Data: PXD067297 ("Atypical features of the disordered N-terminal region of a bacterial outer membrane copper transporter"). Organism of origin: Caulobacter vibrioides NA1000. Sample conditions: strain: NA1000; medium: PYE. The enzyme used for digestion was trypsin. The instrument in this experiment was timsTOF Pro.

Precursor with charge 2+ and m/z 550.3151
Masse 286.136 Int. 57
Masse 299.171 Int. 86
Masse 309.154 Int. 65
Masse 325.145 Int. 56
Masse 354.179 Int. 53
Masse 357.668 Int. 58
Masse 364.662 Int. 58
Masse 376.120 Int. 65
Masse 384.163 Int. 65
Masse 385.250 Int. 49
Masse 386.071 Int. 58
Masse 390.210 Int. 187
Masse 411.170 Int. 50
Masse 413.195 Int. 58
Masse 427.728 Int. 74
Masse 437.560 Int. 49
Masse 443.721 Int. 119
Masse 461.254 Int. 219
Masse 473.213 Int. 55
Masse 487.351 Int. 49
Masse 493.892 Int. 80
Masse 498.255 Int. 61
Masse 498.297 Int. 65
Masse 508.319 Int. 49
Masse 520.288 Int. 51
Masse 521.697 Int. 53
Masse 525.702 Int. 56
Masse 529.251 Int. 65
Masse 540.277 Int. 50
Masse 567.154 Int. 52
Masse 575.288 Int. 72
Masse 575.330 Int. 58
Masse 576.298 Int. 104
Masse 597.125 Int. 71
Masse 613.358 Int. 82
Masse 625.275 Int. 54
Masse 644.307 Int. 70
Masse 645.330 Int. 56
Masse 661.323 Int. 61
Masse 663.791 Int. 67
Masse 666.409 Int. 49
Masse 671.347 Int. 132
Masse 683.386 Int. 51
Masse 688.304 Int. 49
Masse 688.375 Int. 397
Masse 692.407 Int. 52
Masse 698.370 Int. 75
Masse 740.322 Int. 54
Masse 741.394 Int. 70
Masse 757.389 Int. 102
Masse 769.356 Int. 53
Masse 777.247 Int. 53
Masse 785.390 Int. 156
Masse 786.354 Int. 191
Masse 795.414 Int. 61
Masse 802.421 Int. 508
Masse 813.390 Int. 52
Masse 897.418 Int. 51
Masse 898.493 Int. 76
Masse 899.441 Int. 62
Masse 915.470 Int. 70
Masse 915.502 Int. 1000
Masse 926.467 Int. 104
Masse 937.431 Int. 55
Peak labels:
y3 +GWK: 390.210
y4 +A: 461.254
y5 +N: 575.288
y6 +L: 688.375
y7 +N: 802.421
y8 +L: 915.502
y6-NH3: 671.347
y7-NH3: 785.390
y8-NH3: 898.493
b5-NH3: 508.319
b7-H2O: 692.407
internal LNA: 299.171
Best match: AILNLNAGWK
P(correct): 0.99
Other candidates: n/a
Formula: C51H82N14O13
Calculated mass: 1098.6186 Da
Mass error: -2.7 ppm
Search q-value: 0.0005
Protein match: TonB dependent receptor (CCNA_03615, A0A0H3CDK2)
Neutral mass: 1098.616 Da
Specificity: one end was not made by the enzyme
Order not fixed by the main ion series: A1-I2, G8-K10